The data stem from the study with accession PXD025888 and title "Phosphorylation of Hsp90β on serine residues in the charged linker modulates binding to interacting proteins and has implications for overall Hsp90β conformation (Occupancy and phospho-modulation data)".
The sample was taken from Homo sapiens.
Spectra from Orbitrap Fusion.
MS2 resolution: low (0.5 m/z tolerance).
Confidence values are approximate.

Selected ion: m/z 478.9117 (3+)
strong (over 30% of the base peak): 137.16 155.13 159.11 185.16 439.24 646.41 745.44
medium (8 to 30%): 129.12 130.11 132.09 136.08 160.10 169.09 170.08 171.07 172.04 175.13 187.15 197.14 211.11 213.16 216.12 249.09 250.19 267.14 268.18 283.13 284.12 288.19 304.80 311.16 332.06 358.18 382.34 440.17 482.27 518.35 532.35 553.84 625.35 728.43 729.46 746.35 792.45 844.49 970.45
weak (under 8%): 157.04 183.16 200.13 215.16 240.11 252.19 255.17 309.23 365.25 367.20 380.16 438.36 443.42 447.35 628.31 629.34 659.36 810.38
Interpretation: GGTLK(+8)DDDWGNIK(+8) (0.99)
Modified residues: a heavy SILAC label on K5 and a heavy SILAC label on K13; Theoretical neutral mass: 1433.7122 Da; Mass error: +0.8 ppm; Share of listed intensity explained: 40%; Protein match: Ubiquitin carboxyl-terminal hydrolase 14 (USP14, P54578); Residues the ladder does not order: G1-T3
Identified fragments:
* 137.16 = y1-H2O
* 155.13 = y1
* 159.11 = immonium W
* 216.12 = b3
* 250.19 = y2-H2O
* 268.18 = y2
* 311.16 = b4-H2O
* 365.25 = y3-NH3
* 382.34 = y3
* 439.24 = y4
* 440.17 = y4 iso1
* 447.35 = b5-H2O
* 518.35 = b10-H2O++
* 553.84 = y9++
* 625.35 = y5
* 810.38 = b8
* 970.45 = y8